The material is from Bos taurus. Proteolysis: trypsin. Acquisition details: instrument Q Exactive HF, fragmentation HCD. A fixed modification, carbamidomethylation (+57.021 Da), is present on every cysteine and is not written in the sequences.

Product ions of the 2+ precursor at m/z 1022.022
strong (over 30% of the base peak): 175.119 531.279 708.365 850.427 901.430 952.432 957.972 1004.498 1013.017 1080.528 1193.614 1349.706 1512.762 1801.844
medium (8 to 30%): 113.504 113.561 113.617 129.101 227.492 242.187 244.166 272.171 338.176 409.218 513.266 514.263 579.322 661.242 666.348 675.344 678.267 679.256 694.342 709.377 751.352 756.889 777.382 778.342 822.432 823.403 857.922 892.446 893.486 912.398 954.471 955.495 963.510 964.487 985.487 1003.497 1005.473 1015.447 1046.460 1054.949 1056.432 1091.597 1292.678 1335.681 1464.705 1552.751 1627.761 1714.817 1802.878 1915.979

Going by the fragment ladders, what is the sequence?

At charge 2+, a precursor m/z of 1022.022 gives a neutral mass of 2042.029 Da.

The y series is read from the C-terminus and starts from water plus a proton (19.018):
y1 175.119: +156.101 = R
y2 338.176: +163.057 = Y
y3 409.218: +71.042 = A
y5 579.322: +170.104 = a gap that may be A + V, or G + L/I (this step gives no order)
y6 708.365: +129.043 = E
y7 823.403: +115.038 = D
y8 952.432: +129.029 = E
y9 1080.528: +128.096 = K
y10 1193.614: +113.086 = L/I
y11 1292.678: +99.064 = V
y12 1349.706: +57.028 = G
y13 1512.762: +163.056 = Y
y15 1714.817: +202.055 = a gap that may be D + S (this step gives no order)
y16 1801.844: +87.027 = S
From the last y ion up to MH+: 241.19 = a gap that may be K + L/I (this step gives no order)

For the b series, read from the N-terminus and start from a proton (1.007):
b2 242.187: +241.180 = a gap that may be K + L/I (this step gives no order)
b? 531.279: +289.092 = a gap that may be C(+57.02) + E (this step gives no order)
b? 694.342: +163.063 = Y
b? 751.352: +57.010 = G
b? 850.427: +99.075 = V
b? 963.510: +113.083 = L/I
b? 1091.597: +128.087 = K
b? 1335.681: +244.084 = a gap that may be D + E, or M(+15.99) + P (this step gives no order)
b? 1464.705: +129.024 = E

Partial sequence: (241.180 Da)S(202.055 Da)YGVLKEDE(170.104 Da)AYR. L stands for leucine or isoleucine, which have the same mass.

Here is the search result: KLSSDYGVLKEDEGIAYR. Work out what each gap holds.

The gap of 241.180 is KL, calculated 241.179.
The gap of 202.055 is SD, calculated 202.059.
The gap of 170.104 is GI, calculated 170.106.
Peptide mass: 2042.032 Da (calculated).

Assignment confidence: 0.99
Identified fragments:
- 175.119: y1
- 338.176: y2
- 409.218: y3
- 579.322: y5
- 708.365: y6
- 823.403: y7
- 952.432: y8
- 1080.528: y9
- 1193.614: y10
- 1292.678: y11
- 1349.706: y12
- 675.344: y12++
- 1512.762: y13
- 756.889: y13++
- 1714.817: y15
- 857.922: y15++
- 1801.844: y16
- 901.430: y16++
- 957.972: y17++
- 242.187: b2
- 531.279: b5
- 694.342: b6
- 751.352: b7
- 850.427: b8
- 963.510: b9
- 1091.597: b10
- 1335.681: b12
- 1464.705: b13
- 666.348: y12-H2O++
- 513.266: b5-H2O
- 822.432: a8
- 1013.017: precursor-H2O++